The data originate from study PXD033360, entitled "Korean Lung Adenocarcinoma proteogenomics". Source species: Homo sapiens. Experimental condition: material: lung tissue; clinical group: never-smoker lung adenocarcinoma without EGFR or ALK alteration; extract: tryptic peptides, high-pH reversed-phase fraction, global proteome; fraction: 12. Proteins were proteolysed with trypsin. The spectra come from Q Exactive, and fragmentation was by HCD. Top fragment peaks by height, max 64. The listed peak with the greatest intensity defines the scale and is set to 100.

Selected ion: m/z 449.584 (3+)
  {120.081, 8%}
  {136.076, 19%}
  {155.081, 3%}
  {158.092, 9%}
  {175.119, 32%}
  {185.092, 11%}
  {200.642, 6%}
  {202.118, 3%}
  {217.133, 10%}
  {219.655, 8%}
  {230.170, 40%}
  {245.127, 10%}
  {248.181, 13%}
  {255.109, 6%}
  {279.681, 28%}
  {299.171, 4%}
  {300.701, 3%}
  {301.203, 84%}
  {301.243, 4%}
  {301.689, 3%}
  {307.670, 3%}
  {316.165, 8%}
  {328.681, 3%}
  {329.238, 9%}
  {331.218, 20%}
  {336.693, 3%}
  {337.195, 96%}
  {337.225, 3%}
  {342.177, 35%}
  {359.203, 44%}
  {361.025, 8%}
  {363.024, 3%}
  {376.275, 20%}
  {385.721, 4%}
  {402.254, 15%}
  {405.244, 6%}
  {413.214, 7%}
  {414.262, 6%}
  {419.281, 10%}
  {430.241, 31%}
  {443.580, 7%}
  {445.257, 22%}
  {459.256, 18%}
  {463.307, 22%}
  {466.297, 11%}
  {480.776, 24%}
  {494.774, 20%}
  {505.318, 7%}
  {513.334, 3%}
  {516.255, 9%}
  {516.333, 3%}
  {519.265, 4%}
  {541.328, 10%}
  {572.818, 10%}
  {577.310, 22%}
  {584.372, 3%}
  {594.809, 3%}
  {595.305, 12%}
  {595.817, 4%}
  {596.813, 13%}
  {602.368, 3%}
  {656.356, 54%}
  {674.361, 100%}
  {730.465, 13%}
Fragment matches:
* 175.119 = y(1) +R
* 359.203 = y(3) +PS
* 430.241 = y(4) +A
* 577.310 = y(5) +F
* 674.361 = y(6) +P
* 402.254 = b(2) +(+229.16)-AT
* 279.681 = b(3)(2+) +R
* 337.195 = b(4)(2+) +D
* 385.721 = b(5)(2+) +P
* 459.256 = b(6)(2+) +F
* 494.774 = b(7)(2+) +A
* 158.092 = y(1)-NH3
* 245.127 = y(2)-NH3
* 342.177 = y(3)-NH3
* 413.214 = y(4)-NH3
* 541.328 = b(3)-NH3
* 656.356 = b(4)-NH3
* 328.681 = b(4)-NH3(2+)
* 443.580 = prec-H2O(3+)
* 185.092 = int(PS)
* 316.165 = int(PFA)
* 516.255 = int(RDPF)
* 120.081 = F immonium
* 230.170 = intact tag
Candidates, best first: {"(+229.16)-ATRDPFAPSR": "99%"}
Elemental formula: C56[13C]4H96N17[15N]O17 | Matched intensity: 60% | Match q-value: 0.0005 | Protein match: N-terminal kinase-like protein (SCYL1, Q96KG9) | Residues whose order the peaks leave open: A1-T2, P8-S9